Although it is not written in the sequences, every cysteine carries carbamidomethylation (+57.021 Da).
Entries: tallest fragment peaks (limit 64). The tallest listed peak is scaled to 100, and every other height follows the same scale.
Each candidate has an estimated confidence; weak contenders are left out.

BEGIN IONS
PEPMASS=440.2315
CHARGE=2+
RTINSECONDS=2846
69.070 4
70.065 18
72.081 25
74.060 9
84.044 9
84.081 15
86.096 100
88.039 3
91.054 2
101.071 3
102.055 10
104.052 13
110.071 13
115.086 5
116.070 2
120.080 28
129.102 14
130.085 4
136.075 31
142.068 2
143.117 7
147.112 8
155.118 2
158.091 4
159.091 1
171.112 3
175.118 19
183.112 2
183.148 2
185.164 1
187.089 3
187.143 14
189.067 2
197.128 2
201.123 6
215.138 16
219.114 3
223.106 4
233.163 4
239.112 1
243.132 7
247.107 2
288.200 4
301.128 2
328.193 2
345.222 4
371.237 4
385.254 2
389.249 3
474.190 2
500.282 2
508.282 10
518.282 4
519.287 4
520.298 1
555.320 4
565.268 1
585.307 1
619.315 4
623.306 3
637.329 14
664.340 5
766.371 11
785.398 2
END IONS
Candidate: IEEYGIR
Assignment confidence: very high, 98%
Error: -1.5 ppm
Precursor neutral mass: 878.448 Da
Residues whose order the peaks leave open: none
Peak annotations: 86.096 [imm(L/I)]; 136.075 [imm(Y)]; 175.118 [y1]; 215.138 [a2]; 637.329 [y5]; 766.371 [y6]; 102.055 [imm(E)]; 508.282 [y4]; 84.044 [imm(E-H2O)]; 143.117 [int(GI-CO)]; 243.132 [b2]; 158.091 [y1-NH3]; 288.200 [y2]; 619.315 [y5-H2O]; 345.222 [y3]; 171.112 [int(GI)]; 328.193 [y3-NH3]

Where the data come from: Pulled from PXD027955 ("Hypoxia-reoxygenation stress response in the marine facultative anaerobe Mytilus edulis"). Sample origin: Mytilus edulis. Digestive gland mitochondria; Pro-Q Diamond phosphoprotein enrichment; short SDS-PAGE, in-gel reduction, alkylation, trypsin digestion, StageTip cleanup; nano-LC reversed phase ESI-MS/MS on Q Exactive Plus, label-free. Experimental condition: material: digestive gland mitochondria; extract: phosphoprotein enrichment; treatment: normoxic control. Protease: trypsin.